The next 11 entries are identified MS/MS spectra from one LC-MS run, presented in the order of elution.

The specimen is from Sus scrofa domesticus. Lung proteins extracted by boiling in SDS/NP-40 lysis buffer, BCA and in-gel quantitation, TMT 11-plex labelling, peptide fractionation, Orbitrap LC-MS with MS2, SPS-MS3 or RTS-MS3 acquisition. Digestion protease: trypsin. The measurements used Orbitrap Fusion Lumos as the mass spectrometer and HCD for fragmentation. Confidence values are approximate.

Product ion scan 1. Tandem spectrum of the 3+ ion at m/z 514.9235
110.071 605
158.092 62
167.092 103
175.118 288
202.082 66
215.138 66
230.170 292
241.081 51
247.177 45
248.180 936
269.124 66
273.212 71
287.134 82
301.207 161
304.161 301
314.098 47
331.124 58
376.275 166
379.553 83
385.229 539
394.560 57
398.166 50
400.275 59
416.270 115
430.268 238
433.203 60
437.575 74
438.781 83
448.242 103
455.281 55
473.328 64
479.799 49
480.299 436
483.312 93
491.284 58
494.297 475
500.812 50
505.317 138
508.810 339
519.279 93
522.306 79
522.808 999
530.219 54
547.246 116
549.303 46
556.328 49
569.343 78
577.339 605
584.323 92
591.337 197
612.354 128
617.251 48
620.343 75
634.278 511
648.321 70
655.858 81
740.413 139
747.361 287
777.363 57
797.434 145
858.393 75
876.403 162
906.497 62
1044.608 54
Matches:
- [TMT6plex]-AM[Oxidation]AEEM[Oxidation]NEK[TMT6plex] | 0.90
Backbone bonds with an ion: 7 of 8
Fragment assignments: y1 at 376.275, y2 at 505.317, b1 at 301.207, b2 at 448.242, b3 at 519.279, b4 at 648.321, b5 at 777.363, b3-64 at 455.281, b4-64 at 584.323, a1 at 273.212, a3 at 491.284, tag ion at 230.170

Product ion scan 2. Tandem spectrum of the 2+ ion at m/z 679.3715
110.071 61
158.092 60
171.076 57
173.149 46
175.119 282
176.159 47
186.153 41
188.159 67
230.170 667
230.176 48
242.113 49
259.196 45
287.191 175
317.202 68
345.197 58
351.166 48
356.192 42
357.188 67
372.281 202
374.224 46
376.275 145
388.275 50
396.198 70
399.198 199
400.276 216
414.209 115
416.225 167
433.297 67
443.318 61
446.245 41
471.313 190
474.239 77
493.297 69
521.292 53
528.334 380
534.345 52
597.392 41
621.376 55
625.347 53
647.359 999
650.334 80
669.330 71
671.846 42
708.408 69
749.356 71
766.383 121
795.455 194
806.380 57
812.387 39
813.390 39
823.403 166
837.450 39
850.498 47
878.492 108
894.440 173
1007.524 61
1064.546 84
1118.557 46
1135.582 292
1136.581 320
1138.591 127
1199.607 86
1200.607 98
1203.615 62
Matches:
- [TMT6plex]-SGFESSTGK[TMT6plex] | 0.90
Backbone bonds with an ion: 8 of 8
Fragment assignments: y1 at 376.275, y2 at 433.297, y3 at 534.345, y4 at 621.376, y5 at 708.408, y6 at 837.450, b1 at 317.202, b2 at 374.224, b3 at 521.292, b4 at 650.334, b6-18 at 806.380, a3 at 493.297, tag ion at 230.170

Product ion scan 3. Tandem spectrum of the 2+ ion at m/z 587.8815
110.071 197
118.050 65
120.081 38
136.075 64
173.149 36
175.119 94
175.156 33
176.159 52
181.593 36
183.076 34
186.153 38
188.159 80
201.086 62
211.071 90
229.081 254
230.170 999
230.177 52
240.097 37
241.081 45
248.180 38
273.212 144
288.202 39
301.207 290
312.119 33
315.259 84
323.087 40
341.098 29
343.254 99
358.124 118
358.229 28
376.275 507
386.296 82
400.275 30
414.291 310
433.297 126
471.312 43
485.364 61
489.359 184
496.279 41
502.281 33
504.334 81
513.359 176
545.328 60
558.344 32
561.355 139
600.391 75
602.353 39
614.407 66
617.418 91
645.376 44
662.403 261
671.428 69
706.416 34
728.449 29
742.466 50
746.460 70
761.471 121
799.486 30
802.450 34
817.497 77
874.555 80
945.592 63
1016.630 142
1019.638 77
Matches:
- [TMT6plex]-ALVTGAGK[TMT6plex] | 0.99
Backbone bonds with an ion: 7 of 7
Fragment assignments: y1 at 376.275, y2 at 433.297, y3 at 504.334, y4 at 561.355, y5 at 662.403, y6 at 761.471, y7 at 874.555, b1 at 301.207, b2 at 414.291, b3 at 513.359, b4 at 614.407, b5 at 671.428, b6 at 742.466, b7 at 799.486, y5-17 at 645.376, a1 at 273.212, a2 at 386.296, a3 at 485.364, tag ion at 230.170

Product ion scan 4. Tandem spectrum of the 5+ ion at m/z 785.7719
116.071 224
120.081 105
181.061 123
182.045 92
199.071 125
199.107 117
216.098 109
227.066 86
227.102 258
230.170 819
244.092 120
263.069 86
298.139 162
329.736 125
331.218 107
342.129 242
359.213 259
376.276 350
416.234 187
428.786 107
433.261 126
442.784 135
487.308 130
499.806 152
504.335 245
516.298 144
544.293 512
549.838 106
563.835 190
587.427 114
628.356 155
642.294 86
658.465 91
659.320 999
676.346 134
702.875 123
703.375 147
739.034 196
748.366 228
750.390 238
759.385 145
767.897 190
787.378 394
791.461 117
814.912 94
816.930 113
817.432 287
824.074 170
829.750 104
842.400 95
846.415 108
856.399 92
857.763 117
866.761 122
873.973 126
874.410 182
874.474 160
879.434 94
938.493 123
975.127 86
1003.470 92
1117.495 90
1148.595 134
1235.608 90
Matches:
- [TMT6plex]-K[TMT6plex]APENQEEDEEERAELNQPEDPEAAESSAGAP | 0.90
Backbone bonds with an ion: 13 of 31
Fragment assignments: y1 at 116.071, b1 at 587.427, b2 at 658.465, b2^2 at 329.736, b4^2 at 442.784, b5^2 at 499.806, b6^2 at 563.835, b7^2 at 628.356, b9^2 at 750.390, b10^2 at 814.912, b11^2 at 879.434, b15^3 at 748.366, b17^2 at 1235.608, b17^3 at 824.074, b18^3 at 866.761, tag ion at 230.170

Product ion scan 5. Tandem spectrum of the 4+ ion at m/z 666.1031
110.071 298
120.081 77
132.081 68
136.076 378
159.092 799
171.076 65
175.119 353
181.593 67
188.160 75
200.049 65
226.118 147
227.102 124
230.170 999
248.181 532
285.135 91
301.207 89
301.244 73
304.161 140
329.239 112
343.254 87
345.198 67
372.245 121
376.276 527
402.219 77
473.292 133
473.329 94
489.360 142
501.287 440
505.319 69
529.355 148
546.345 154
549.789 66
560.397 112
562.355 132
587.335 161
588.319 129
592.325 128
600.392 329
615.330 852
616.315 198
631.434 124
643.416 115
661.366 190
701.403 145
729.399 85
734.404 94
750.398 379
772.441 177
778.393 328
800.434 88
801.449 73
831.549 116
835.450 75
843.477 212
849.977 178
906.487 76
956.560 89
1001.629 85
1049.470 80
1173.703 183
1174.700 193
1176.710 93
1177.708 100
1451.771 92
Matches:
- [TMT6plex]-VLSAPPHFHFGQTNHTPEFLR | 0.90
Backbone bonds with an ion: 5 of 20
Fragment assignments: y1 at 175.119, y5 at 661.366, y20^3 at 778.393, b1 at 329.239, b3 at 529.355, b4 at 600.392, a1 at 301.244, imm H at 110.071, imm F at 120.081, tag ion at 230.170

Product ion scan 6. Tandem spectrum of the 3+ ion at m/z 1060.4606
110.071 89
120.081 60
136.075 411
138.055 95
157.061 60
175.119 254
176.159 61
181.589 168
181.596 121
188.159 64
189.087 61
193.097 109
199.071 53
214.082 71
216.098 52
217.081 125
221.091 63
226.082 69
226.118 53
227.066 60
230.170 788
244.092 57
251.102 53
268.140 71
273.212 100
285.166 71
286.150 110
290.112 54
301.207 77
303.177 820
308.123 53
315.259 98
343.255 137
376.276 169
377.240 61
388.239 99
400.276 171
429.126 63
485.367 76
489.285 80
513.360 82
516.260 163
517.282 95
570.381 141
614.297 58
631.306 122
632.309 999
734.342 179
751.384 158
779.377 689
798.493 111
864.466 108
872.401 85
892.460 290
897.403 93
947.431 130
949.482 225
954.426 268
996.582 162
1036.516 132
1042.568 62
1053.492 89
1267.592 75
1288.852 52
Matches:
- [TMT6plex]-ASEDFLGSSSGYSSEDDYVGYSQTDQR | 0.99
Backbone bonds with an ion: 15 of 26
Protein: Sad1 and UNC84 domain containing 2 (SUN2, A0A0B8RT38)
Fragment assignments: y1 at 175.119, y2 at 303.177, y6 at 734.342, y7 at 897.403, y8 at 954.426, y9 at 1053.492, b1 at 301.207, b2 at 388.239, b3 at 517.282, b4 at 632.309, b5 at 779.377, b6 at 892.460, b7 at 949.482, b8 at 1036.516, b11 at 1267.592, y2-18 at 285.166, y2-17 at 286.150, b4-18 at 614.297, a1 at 273.212, a3 at 489.285, a5 at 751.384, a6 at 864.466, internal SE-28 at 189.087, internal GY-28 at 193.097, internal SE-18 at 199.071, internal SQ at 216.098, internal SE at 217.081, internal GY at 221.091, internal DQ at 244.092, internal YS at 251.102, internal SGY-18 at 290.112, internal SGY at 308.123, imm F at 120.081, imm Y at 136.075, tag ion at 230.170

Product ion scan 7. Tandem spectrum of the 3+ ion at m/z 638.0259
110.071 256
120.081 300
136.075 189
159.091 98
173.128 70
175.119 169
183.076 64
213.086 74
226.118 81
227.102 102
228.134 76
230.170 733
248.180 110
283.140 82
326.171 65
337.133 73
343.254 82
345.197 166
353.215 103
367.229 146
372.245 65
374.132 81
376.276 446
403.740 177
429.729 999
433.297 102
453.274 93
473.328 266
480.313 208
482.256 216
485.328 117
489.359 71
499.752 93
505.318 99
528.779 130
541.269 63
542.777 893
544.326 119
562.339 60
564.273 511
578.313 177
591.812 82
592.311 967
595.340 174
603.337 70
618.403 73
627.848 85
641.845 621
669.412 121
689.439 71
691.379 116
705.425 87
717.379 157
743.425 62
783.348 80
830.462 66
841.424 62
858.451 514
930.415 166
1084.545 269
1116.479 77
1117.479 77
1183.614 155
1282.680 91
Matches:
- [TMT6plex]-RDIEDPEVVVQATVL | 0.90
Backbone bonds with an ion: 6 of 14
Fragment assignments: b4 at 743.425, b5 at 858.451, b5^2 at 429.729, b7 at 1084.545, b7^2 at 542.777, b8 at 1183.614, b8^2 at 592.311, b9 at 1282.680, b9^2 at 641.845, b10^2 at 691.379, b5-17 at 841.424, internal PEV at 326.171, tag ion at 230.170

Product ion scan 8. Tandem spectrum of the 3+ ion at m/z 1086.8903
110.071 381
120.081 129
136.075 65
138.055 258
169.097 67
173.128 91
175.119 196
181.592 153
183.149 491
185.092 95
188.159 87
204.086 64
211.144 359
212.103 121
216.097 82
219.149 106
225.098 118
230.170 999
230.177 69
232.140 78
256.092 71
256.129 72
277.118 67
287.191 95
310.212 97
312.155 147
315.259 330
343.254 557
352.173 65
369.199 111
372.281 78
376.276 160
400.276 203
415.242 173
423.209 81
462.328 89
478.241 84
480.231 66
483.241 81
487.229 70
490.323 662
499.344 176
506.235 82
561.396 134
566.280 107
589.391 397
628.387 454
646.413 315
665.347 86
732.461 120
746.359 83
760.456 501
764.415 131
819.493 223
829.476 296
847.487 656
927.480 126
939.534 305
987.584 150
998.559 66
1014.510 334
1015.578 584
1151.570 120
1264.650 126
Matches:
- [TMT6plex]-IFVGNSPAPIVFENTDLHSYVVM[Oxidation]NHGR | 0.90
Backbone bonds with an ion: 11 of 26
Fragment assignments: y1 at 175.119, y2 at 232.140, y3 at 369.199, y4 at 483.241, b1 at 343.254, b2 at 490.323, b3 at 589.391, b4 at 646.413, b5 at 760.456, b6 at 847.487, b8 at 1015.578, y3-17 at 352.173, y5-64 at 566.280, y6-64 at 665.347, y7-64 at 764.415, y8-64 at 927.480, y9-64 at 1014.510, y10-64 at 1151.570, y11-64 at 1264.650, b6-18 at 829.476, b8-17 at 998.559, a1 at 315.259, a2 at 462.328, a3 at 561.396, a5 at 732.461, a6 at 819.493, a8 at 987.584, internal PA at 169.097, internal PI-28 at 183.149, internal SP at 185.092, internal PI at 211.144, internal NT at 216.097, internal HS at 225.098, internal SPA at 256.129, internal FE at 277.118, internal PIV at 310.212, internal HSYV at 487.229, imm H at 110.071, imm F at 120.081, imm Y at 136.075, tag ion at 230.170

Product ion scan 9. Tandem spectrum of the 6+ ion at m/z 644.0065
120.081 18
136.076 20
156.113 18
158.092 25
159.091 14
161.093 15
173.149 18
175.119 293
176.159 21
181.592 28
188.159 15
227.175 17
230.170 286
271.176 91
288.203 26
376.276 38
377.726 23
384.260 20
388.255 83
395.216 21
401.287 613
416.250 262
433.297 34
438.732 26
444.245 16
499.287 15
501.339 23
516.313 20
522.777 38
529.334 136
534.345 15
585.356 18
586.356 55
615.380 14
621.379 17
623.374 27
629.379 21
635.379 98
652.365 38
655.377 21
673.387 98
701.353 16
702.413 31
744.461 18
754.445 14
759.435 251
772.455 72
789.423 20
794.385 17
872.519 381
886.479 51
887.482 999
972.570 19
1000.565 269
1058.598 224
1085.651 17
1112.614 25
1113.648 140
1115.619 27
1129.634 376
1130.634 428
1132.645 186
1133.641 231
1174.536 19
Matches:
- [TMT6plex]-FGAFHSPALEDADFDGK[TMT6plex]PM[Oxidation]VLVAGQYSTGK[TMT6plex] | 0.90
Backbone bonds with an ion: 10 of 29
Fragment assignments: y1 at 376.276, y2 at 433.297, y3 at 534.345, y4 at 621.379, b4 at 652.365, b5 at 789.423, b5^2 at 395.216, b6^2 at 438.732, b8^2 at 522.777, b11^2 at 701.353, b13^2 at 794.385, b2-18 at 416.250, imm F at 120.081, imm Y at 136.076, tag ion at 230.170

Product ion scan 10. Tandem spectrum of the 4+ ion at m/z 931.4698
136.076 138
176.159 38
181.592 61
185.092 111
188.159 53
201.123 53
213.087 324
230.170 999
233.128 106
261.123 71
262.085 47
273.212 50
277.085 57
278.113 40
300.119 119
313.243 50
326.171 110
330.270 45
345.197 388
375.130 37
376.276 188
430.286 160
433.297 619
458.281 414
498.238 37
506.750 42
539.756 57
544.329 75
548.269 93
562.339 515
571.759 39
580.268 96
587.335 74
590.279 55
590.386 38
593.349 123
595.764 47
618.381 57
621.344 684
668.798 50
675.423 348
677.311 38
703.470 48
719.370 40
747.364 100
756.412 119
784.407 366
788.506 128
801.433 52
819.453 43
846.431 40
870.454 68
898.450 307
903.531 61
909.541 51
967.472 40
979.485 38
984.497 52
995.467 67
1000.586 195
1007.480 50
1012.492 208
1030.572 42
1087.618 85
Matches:
- [TMT6plex]-DIYYNNM[Oxidation]EEVC[Carbamidomethyl]GGDK[TMT6plex]PYLSPDILEGK[TMT6plex] | 0.99
Backbone bonds with an ion: 15 of 25
Protein: Atlastin GTPase 3 (ATL3, A0A0B8RTX1)
Fragment assignments: y1 at 376.276, y2 at 433.297, y3 at 562.339, y4 at 675.423, y5 at 788.506, y6 at 903.531, y7 at 1000.586, y8 at 1087.618, y12^2 at 909.541, b1 at 345.197, b2 at 458.281, b3 at 621.344, b4 at 784.407, b5 at 898.450, b6 at 1012.492, y3-18 at 544.329, b6-17 at 995.467, a2 at 430.286, a3 at 593.349, a4 at 756.412, a5 at 870.454, a6 at 984.497, internal SP at 185.092, internal LS at 201.123, internal PD at 213.087, internal PY-28 at 233.128, internal PY at 261.123, internal NM[Oxidation] at 262.085, internal M[Oxidation]E at 277.085, internal YN at 278.113, internal SPD at 300.119, internal PDI at 326.171, internal GGDK[TMT6plex] at 587.335, internal K[TMT6plex]PY at 618.381, imm Y at 136.076, tag ion at 230.170

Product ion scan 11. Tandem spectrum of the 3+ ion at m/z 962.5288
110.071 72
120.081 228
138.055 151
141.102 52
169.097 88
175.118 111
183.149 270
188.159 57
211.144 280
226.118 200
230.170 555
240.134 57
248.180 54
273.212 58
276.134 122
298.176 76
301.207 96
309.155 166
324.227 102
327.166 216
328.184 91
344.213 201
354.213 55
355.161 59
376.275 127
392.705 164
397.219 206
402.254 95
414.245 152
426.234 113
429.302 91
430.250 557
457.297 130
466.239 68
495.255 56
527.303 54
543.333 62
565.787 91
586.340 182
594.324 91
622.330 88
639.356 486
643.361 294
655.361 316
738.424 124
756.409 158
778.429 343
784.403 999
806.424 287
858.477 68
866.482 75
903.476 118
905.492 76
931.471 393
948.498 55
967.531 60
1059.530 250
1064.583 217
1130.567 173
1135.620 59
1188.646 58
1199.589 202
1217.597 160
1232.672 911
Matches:
- [TMT6plex]-AEPQEFQASPLLLPAPTQVPQPAAR | 0.99
Backbone bonds with an ion: 18 of 24
Fragment assignments: y1 at 175.118, y4 at 414.245, y6 at 639.356, y7 at 738.424, y8 at 866.482, y9 at 967.531, y10 at 1064.583, y11 at 1135.620, y12 at 1232.672, b1 at 301.207, b2 at 430.250, b3 at 527.303, b4 at 655.361, b5 at 784.403, b6 at 931.471, b7 at 1059.530, b8 at 1130.567, b9 at 1217.597, y4-17 at 397.219, y6-17 at 622.330, b9-18 at 1199.589, a1 at 273.212, a2 at 402.254, a5 at 756.409, a6 at 903.476, internal PA-28 at 141.102, internal PA at 169.097, internal PL-28 at 183.149, internal PL at 211.144, internal PQ at 226.118, internal PAA at 240.134, internal FQ at 276.134, internal SPL at 298.176, internal PTQ-18 at 309.155, internal PLL at 324.227, internal PTQ at 327.166, internal EPQ at 355.161, internal PTQV at 426.234, internal PAPTQ at 495.255, internal PAPTQV at 594.324, imm F at 120.081, tag ion at 230.170